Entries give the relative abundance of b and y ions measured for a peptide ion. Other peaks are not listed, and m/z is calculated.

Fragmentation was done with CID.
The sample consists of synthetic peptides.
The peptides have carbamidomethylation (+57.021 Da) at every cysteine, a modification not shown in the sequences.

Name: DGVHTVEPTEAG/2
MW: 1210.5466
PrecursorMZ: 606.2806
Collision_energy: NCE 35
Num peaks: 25
173.056 1 b2
272.124 1 b3
276.119 1 y3
305.153 1 b6++
377.167 1 y4
409.183 1 b4
418.201 1 b8++
468.725 3 b9++
470.722 1 y9++
474.219 17 y5
510.231 4 b5
520.256 1 y10++
533.246 36 b10++
548.767 4 y11++
568.765 100 b11++
609.299 1 b6
702.330 1 y7
738.342 24 b7
803.378 1 y8
835.394 1 b8
936.442 3 b9
940.437 1 y9
1039.505 1 y10
1065.485 11 b10
1136.522 1 b11

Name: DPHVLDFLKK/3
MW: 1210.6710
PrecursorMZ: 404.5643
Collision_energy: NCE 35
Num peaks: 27
138.108 1 y2++
147.113 6 y1
213.087 15 b2
225.111 1 b4++
268.184 41 y4++
275.208 8 y2
281.653 2 b5++
325.697 17 y5++
339.166 7 b6++
350.146 3 b3
382.239 19 y6++
388.292 21 y3
412.701 2 b7++
431.773 10 y7++
449.214 3 b4
469.243 2 b8++
500.303 100 y8++
533.290 2 b9++
535.360 3 y4
548.829 8 y9++
562.298 12 b5
650.387 2 y5
677.325 11 b6
763.471 1 y6
824.394 1 b7
862.540 1 y7
937.478 1 b8

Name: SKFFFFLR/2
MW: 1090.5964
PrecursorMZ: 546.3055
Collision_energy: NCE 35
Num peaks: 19
175.119 4 y1
216.134 23 b2
288.203 4 y2
329.173 3 b5++
363.203 17 b3
365.208 1 y5++
402.708 4 b6++
435.271 10 y3
438.742 3 y6++
459.250 3 b7++
502.789 18 y7++
510.271 19 b4
582.340 22 y4
657.340 4 b5
729.408 52 y5
804.408 3 b6
876.477 100 y6
917.492 4 b7
1004.572 1 y7

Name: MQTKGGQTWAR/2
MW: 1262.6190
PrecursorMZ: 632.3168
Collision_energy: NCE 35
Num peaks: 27
246.156 2 y2
260.106 12 b2
302.150 1 b6++
331.174 1 y5++
359.685 1 y6++
361.154 11 b3
366.179 1 b7++
388.196 1 y7++
432.235 4 y3
452.243 6 y8++
489.249 2 b4
502.767 47 y9++
509.742 1 b9++
533.283 7 y4
546.270 6 b5
566.797 8 y10++
603.292 5 b6
661.342 3 y5
718.363 13 y6
731.350 3 b7
775.385 100 y7
832.398 2 b8
903.480 24 y8
1004.527 40 y9
1018.477 2 b9
1089.515 3 b10
1132.586 2 y10

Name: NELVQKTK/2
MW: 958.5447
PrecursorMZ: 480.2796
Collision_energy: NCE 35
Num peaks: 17
147.113 3 y1
244.093 42 b2
248.160 12 y2
252.661 1 y4++
302.195 1 y5++
356.703 4 b6++
357.177 53 b3
376.255 10 y3
423.258 18 y7++
456.245 13 b4
504.314 35 y4
584.304 5 b5
603.382 71 y5
712.399 4 b6
716.466 100 y6
813.446 12 b7
845.509 3 y7

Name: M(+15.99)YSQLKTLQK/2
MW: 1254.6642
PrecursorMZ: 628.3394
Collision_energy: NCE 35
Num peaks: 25
275.171 13 y2
309.203 1 y5++
311.106 43 b2
365.745 1 y6++
384.191 1 b6++
388.255 16 y3
398.138 14 b3
429.774 2 y7++
434.715 1 b7++
473.290 42 y8++
489.303 82 y4
491.257 4 b8++
526.197 15 b4
554.822 16 y9++
555.287 16 b9++
617.398 51 y5
639.281 27 b5
730.482 45 y6
767.376 9 b6
858.541 33 y7
868.423 17 b7
945.573 100 y8
981.507 39 b8
1108.636 8 y9
1109.566 49 b9

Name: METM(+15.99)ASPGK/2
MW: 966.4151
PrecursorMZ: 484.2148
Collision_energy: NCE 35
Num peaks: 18
147.113 1 y1
204.134 2 y2
230.132 1 y5++
261.090 32 b2
301.187 36 y3
354.173 20 y7++
362.138 7 b3
388.219 22 y4
418.695 1 y8++
459.256 14 y5
509.173 4 b4
580.211 9 b5
606.292 12 y6
667.243 18 b6
707.339 100 y7
764.295 2 b7
821.317 1 b8
836.382 17 y8

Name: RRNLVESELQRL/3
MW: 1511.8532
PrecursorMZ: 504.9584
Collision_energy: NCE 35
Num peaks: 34
157.108 4 b2++
214.130 13 b3++
265.176 1 y4++
270.672 27 b4++
288.203 11 y2
313.210 3 b2
320.206 12 b5++
329.698 2 y5++
373.214 4 y6++
384.727 89 b6++
416.262 28 y3
427.252 8 b3
428.243 13 b7++
437.735 3 y7++
487.269 22 y8++
492.765 100 b8++
529.346 53 y4
540.336 7 b4
543.811 1 y9++
549.307 34 b9++
600.833 1 y10++
613.336 66 b10++
639.405 3 b5
658.388 17 y5
678.883 1 y11++
691.387 6 b11++
745.420 55 y6
768.448 1 b6
874.463 25 y7
973.531 4 y8
984.522 1 b8
1086.615 4 y9
1097.606 1 b9
1200.658 1 y10

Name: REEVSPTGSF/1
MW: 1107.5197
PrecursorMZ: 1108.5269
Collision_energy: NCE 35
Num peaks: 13
411.187 3 y4
415.194 68 b3
508.240 49 y5
514.262 34 b4
595.272 22 y6
601.294 55 b5
694.341 1 y7
698.347 6 b6
799.394 21 b7
823.383 3 y8
856.416 33 b8
943.448 100 b9
952.426 8 y9

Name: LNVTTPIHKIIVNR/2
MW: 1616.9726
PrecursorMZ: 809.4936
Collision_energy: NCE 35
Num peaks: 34
228.134 1 b2
289.162 2 y2
327.203 3 b3
388.230 5 y3
428.250 2 b4
440.280 3 y7++
496.822 1 y8++
501.314 15 y4
529.298 3 b5
545.348 17 y9++
559.340 1 b10++
595.872 9 y10++
614.398 18 y5
626.351 3 b6
646.396 18 y11++
665.416 2 b12++
695.930 22 y12++
722.438 1 b13++
739.435 2 b7
742.493 19 y6
752.952 12 y13++
876.494 5 b8
879.552 19 y7
992.636 3 y8
1004.589 8 b9
1089.689 100 y9
1117.673 7 b10
1190.737 16 y10
1230.757 5 b11
1291.784 12 y11
1329.825 3 b12
1390.853 2 y12
1443.868 4 b13
1504.896 1 y13

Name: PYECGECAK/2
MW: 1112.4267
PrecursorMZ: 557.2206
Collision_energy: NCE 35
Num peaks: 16
218.150 4 y2
254.115 1 y4++
261.123 29 b2
378.181 15 y3
390.166 19 b3
507.223 7 y4
508.694 12 y8++
550.197 21 b4
564.245 12 y5
607.218 4 b5
724.275 44 y6
736.261 12 b6
853.318 100 y7
896.291 5 b7
967.328 12 b8
1016.381 29 y8

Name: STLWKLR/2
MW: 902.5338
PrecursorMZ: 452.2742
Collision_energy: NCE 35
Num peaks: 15
175.119 10 y1
189.087 12 b2
288.203 21 y2
301.692 9 y4++
302.171 9 b3
358.234 93 y5++
365.218 1 b6++
408.758 24 y6++
416.298 50 y3
488.250 9 b4
602.377 100 y4
616.345 1 b5
715.461 43 y5
729.429 7 b6
816.509 1 y6